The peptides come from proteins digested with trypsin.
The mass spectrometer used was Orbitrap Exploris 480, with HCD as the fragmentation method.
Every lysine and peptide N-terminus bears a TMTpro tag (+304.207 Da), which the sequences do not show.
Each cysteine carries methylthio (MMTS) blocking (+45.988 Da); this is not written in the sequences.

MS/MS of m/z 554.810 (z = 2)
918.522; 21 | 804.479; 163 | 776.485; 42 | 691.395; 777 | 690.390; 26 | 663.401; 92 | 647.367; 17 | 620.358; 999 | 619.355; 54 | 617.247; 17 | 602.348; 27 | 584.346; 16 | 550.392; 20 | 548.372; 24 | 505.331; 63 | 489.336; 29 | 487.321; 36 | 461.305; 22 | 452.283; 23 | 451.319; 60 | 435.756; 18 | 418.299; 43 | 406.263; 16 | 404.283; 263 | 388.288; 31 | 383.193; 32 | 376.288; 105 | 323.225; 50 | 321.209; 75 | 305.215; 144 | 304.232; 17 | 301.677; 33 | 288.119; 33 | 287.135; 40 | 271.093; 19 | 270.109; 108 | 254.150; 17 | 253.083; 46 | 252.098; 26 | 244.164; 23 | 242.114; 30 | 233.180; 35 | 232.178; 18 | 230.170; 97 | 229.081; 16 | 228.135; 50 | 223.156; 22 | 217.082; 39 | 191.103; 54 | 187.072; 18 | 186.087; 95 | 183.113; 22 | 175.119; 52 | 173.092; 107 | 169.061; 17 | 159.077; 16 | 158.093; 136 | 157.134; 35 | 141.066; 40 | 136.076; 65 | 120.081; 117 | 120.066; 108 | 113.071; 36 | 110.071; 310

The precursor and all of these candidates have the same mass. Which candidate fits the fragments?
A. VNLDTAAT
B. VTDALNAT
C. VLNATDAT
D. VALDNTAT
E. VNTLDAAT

Answer: B

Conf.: 0.99
Annotated peaks:
ion	m/z
y1	120.066
int(NA-CO)	158.093
int(DA-CO)	159.077
y2-H2O	173.092
int(NA)	186.087
int(DA)	187.072
y2	191.103
int(TD)	217.082
int(LN)	228.135
y3-H2O	287.135
y3-NH3	288.119
cleaved tag	305.215
a1	376.288
b1	404.283
b2-H2O	487.321
b2	505.331
b3-H2O	602.348
b3	620.358
a4	663.401
b4	691.395
a5	776.485
b5	804.479
b6	918.522